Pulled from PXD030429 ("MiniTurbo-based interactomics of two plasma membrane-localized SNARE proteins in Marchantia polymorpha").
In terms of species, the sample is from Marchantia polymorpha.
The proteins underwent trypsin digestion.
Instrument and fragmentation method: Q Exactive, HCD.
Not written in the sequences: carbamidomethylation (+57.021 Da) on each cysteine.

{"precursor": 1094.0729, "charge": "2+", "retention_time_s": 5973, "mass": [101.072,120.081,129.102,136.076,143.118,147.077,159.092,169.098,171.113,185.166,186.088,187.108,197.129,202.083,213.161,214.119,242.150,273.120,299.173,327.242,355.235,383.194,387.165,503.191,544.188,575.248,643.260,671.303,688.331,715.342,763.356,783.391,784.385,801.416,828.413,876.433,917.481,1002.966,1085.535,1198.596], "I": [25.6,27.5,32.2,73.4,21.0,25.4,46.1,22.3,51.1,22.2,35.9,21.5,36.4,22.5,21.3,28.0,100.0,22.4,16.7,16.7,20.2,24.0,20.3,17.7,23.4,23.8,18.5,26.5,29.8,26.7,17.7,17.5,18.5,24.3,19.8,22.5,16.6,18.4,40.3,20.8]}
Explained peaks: y8+ (763.356), y9+ +L (876.433), b2+ +IV (213.161), b6+ (715.342), b7+ +I (828.413), b9+ +QE (1085.535), b10+ +I (1198.596), y2-H2O+ (171.113), y3-H2O+ (299.173), a2+ (185.166), int SGQ (273.120), int WNSD (503.191), Q immonium (101.072), W immonium (159.092)
Likeliest peptide: IVWNSDIQEIILSTNSGQIG [fairly confident, 90%]
Modified residues: none; Elemental formula: C96H155N25O33; Calculated mass: 2186.1219 Da; Mass error: +4.3 ppm; Share of listed intensity explained: 33%; Bond coverage: 7 of 19; Neutral mass: 2186.131 Da; Order not shown by the fragments: I1-V2, W3-D6, Q8-E9, S13-G20